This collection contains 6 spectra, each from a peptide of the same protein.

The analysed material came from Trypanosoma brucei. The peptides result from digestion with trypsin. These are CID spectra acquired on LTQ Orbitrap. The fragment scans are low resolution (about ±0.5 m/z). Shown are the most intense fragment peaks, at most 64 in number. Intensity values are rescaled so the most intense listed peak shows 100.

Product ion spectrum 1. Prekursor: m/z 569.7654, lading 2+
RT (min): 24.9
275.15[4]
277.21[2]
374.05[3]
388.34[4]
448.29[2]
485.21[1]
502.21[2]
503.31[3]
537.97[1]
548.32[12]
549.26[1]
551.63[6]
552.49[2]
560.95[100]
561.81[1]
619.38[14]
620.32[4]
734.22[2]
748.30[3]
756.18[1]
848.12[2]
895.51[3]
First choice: QDFEAC[Carbamidomethyl]LGAK
Match confidence: almost certain, 99%
Also possible: none in contention
Identified fragments: 275.15 = y3, 388.34 = y4, 548.32 = y5, 619.38 = y6, 748.30 = y7, 895.51 = y8, 448.29 = y8++, 374.05 = b3-NH3, 502.21 = b4-H2O, 503.31 = b4-NH3, 734.22 = b6-NH3, 560.95 = parent-H2O++, 549.26 = y5 M+1, 620.32 = y6 M+1

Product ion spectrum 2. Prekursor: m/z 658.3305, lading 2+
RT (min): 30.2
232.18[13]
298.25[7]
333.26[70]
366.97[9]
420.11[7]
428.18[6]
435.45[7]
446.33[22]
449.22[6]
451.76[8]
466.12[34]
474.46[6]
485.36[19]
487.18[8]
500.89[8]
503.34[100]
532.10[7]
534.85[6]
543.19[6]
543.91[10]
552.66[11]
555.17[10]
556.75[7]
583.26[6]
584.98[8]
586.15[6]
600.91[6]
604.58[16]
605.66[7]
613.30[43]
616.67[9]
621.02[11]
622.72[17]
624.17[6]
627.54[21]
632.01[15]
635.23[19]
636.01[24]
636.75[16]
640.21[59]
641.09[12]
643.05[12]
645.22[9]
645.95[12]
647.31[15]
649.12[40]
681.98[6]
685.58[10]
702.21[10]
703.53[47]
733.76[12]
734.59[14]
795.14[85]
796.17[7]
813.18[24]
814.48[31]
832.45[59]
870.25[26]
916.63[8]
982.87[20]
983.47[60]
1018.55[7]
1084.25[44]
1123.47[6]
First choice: [Gln->pyro-Glu]-QGESVESLGLTGR
Match confidence: almost certain, 99%
Also possible: none in contention
Identified fragments: 232.18 = y2, 333.26 = y3, 446.33 = y4, 503.34 = y5, 703.53 = y7, 832.45 = y8, 1018.55 = y10, 298.25 = b3, 613.30 = b6, 983.47 = b10, 428.18 = y4-H2O, 485.36 = y5-H2O, 500.89 = y10-H2O++, 1123.47 = b12-H2O, 466.12 = b5-H2O or y9++, 649.12 = parent-H2O++

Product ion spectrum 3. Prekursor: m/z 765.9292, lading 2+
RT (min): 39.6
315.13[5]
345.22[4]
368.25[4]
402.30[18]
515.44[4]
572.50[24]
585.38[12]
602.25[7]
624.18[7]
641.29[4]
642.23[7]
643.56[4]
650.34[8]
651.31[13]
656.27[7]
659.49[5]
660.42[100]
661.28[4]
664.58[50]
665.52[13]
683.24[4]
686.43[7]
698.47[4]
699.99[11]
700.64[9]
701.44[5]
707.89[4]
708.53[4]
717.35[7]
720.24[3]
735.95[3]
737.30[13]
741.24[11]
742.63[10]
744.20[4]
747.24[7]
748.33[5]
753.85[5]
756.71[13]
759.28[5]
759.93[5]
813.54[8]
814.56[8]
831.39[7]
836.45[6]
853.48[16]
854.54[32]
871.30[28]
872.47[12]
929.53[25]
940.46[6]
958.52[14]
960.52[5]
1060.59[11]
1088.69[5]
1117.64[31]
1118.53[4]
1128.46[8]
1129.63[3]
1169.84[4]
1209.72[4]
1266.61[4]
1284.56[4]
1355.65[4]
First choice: SNLVGMGIVPLQFR
Match confidence: almost certain, 99%
Also possible: none in contention
Identified fragments: 660.42 = y5, 872.47 = y7, 929.53 = y8, 1060.59 = y9, 1117.64 = y10, 315.13 = b3, 602.25 = b6, 1209.72 = b12, 585.38 = b6-NH3, 641.29 = b7-H2O, 642.23 = b7-NH3, 853.48 = b9-H2O, 854.54 = y7-H2O or b9-NH3, 756.71 = parent-H2O++, 661.28 = y5 M+1, 1118.53 = y10 M+1

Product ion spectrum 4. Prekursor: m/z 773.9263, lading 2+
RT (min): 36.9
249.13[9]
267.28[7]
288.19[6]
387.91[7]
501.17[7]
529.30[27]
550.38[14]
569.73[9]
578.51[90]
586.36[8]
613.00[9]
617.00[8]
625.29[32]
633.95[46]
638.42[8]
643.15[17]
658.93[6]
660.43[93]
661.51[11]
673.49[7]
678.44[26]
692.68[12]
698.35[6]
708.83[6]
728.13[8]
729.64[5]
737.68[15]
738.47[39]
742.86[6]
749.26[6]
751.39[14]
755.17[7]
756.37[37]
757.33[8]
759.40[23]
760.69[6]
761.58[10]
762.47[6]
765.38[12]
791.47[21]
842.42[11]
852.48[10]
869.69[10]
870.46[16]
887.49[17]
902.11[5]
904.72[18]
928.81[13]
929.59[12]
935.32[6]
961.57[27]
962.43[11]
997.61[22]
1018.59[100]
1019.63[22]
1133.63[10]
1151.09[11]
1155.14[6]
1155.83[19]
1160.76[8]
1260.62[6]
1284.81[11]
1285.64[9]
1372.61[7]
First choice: YVEHGGILQYVLR
Match confidence: almost certain, 99%
Also possible: none in contention
Identified fragments: 288.19 = y2, 550.38 = y4, 678.44 = y5, 791.47 = y6, 904.72 = y7, 961.57 = y8, 1018.59 = y9, 1155.83 = y10, 578.51 = y10++, 1284.81 = y11, 692.68 = y12++, 529.30 = b4, 586.36 = b5, 756.37 = b7, 869.69 = b8, 997.61 = b9, 1160.76 = b10, 1372.61 = b12, 660.43 = y5-H2O, 887.49 = y7-NH3, 633.95 = y11-H2O++, 625.29 = b6-H2O, 738.47 = b7-H2O, 501.17 = a4, 643.15 = b6 or y11++, 661.51 = y5-H2O M+1, 757.33 = b7 M+1, 962.43 = y8 M+1, 1019.63 = y9 M+1, 1285.64 = y11 M+1

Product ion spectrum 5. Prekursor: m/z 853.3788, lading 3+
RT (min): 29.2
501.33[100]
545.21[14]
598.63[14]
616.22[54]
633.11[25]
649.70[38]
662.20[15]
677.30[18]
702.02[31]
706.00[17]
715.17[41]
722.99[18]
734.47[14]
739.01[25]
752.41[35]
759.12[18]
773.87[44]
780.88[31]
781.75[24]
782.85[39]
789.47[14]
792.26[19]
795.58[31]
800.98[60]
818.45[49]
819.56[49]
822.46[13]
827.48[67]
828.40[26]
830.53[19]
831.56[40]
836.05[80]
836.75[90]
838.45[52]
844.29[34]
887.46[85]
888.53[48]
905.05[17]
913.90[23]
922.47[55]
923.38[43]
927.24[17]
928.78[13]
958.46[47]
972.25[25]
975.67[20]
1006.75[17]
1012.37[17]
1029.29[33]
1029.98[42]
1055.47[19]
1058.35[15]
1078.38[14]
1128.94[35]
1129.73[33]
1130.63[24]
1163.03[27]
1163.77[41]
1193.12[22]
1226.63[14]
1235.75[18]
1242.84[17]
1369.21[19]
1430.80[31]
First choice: FHTTGYGC[Carbamidomethyl]MTC[Carbamidomethyl]IGNAGDVDPAVSK
Match confidence: almost certain, 99%
Also possible: none in contention
Identified fragments: 501.33 = y5, 616.22 = y6, 830.53 = y8, 887.46 = y9, 958.46 = y10, 702.02 = y14++, 752.41 = y15++, 800.98 = b14++, 836.75 = b15++, 922.47 = b17++, 972.25 = b18++, 1029.29 = b19++, 1163.03 = b22++, 715.17 = b12++ or y7, 1055.47 = b9 or y11-NH3, 888.53 = y9 M+1

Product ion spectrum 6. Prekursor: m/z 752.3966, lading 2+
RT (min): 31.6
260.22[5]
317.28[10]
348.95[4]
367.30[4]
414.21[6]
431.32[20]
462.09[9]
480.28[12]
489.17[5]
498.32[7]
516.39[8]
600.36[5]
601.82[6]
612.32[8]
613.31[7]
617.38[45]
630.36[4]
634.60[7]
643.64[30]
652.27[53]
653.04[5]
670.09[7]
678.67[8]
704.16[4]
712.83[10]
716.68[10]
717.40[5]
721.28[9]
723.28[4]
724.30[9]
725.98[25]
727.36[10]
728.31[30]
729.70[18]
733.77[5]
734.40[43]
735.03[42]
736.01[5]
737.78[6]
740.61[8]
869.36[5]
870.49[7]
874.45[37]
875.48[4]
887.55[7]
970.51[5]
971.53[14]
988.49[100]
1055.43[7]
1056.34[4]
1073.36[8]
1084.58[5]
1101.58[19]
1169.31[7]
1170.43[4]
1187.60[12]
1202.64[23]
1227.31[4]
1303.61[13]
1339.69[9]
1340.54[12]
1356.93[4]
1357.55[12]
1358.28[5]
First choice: SITTLNEQWNGLK
Match confidence: almost certain, 99%
Also possible: none in contention
Identified fragments: 260.22 = y2, 317.28 = y3, 431.32 = y4, 617.38 = y5, 874.45 = y7, 988.49 = y8, 1101.58 = y9, 1202.64 = y10, 601.82 = y10++, 1303.61 = y11, 652.27 = y11++, 516.39 = b5, 630.36 = b6, 887.55 = b8, 1187.60 = b10, 1357.55 = b12, 414.21 = y4-NH3, 600.36 = y5-NH3, 727.36 = y6-H2O, 970.51 = y8-H2O, 971.53 = y8-NH3, 1084.58 = y9-NH3, 498.32 = b5-H2O, 612.32 = b6-H2O, 869.36 = b8-H2O, 870.49 = b8-NH3, 1339.69 = b12-H2O, 875.48 = y7 M+1

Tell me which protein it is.
Aconitate hydratase (Tb10.61.2880, Q388J9).

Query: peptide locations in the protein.
QDFEACLGAK (396-405), FHTTGYGCMTCIGNAGDVDPAVSK (505-528), SITTLNEQWNGLK (619-631), SNLVGMGIVPLQFR (811-824), QGESVESLGLTGR (825-837), YVEHGGILQYVLR (878-890).

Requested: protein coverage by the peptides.
87 of 897 residues covered (10%).